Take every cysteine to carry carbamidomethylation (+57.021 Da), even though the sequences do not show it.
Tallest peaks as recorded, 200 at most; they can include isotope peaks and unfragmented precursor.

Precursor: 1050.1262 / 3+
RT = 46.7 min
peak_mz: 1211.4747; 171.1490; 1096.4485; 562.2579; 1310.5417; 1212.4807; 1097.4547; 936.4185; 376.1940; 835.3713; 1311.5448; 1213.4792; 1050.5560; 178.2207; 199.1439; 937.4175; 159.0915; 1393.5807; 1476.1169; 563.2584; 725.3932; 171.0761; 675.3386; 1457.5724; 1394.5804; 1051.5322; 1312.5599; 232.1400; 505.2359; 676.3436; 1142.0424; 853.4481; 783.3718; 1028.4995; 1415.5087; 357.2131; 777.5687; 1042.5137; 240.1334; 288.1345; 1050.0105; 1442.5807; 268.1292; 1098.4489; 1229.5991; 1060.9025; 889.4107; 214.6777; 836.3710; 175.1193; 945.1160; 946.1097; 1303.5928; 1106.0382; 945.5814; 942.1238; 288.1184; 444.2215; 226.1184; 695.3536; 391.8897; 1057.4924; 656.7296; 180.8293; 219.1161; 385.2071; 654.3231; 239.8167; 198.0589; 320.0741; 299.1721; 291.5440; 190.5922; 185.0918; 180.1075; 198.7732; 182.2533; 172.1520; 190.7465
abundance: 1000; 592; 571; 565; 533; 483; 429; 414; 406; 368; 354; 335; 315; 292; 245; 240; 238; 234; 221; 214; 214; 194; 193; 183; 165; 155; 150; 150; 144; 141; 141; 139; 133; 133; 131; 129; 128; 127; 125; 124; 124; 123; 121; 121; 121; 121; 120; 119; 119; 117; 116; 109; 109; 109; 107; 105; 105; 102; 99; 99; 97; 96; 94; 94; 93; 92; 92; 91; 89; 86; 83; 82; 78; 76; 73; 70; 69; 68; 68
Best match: VVGETWEKPYQGWMM(+15.99)VDCTCLGEGSGR (likely, 75%); alternatively VVGETWEKPYQGWM(+15.99)MVDCTCLGEGSGR (long shot, 10%); alternatively VVGETWEKP(+15.99)YQGWMMVDCTCLGEGSGR (long shot, 5%)
The fragments leave the site open.
Protein match: Fibronectin (FN1, P02751) | Measured neutral mass: 3147.357 Da
Peak assignments, assuming the first: 175.1193 (y1), 232.1400 (y2), 376.1940 (y4), 505.2359 (y5), 562.2579 (y6), 675.3386 (y7), 835.3713 (y8), 936.4185 (y9), 1096.4485 (y10), 1211.4747 (y11), 1310.5417 (y12), 1457.5724 (y13), 199.1439 (b2), 385.2071 (b4), 1393.5807 (y13-CH4SO), 654.3231 (b6-H2O), 783.3718 (b7-H2O), 171.1490 (a2), 357.2131 (a4), 288.1184 (int GET), 288.1345 (int TW), 444.2215 (int WEK), 159.0915 (immonium W), 172.1520 (a2 isotope), 563.2584 (y6 isotope), 676.3436 (y7 isotope), 836.3710 (y8 isotope), 937.4175 (y9 isotope), 1097.4547 (y10 isotope), 1098.4489 (y10 2nd isotope), 1212.4807 (y11 isotope), 1213.4792 (y11 2nd isotope), 1311.5448 (y12 isotope), 1394.5804 (y13-CH4SO isotope)

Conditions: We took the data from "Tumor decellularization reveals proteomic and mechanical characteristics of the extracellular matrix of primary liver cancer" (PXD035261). Taxon: Homo sapiens. Enzymatic digestion was performed using trypsin. MS/MS on Orbitrap Fusion Lumos, fragmentation by HCD.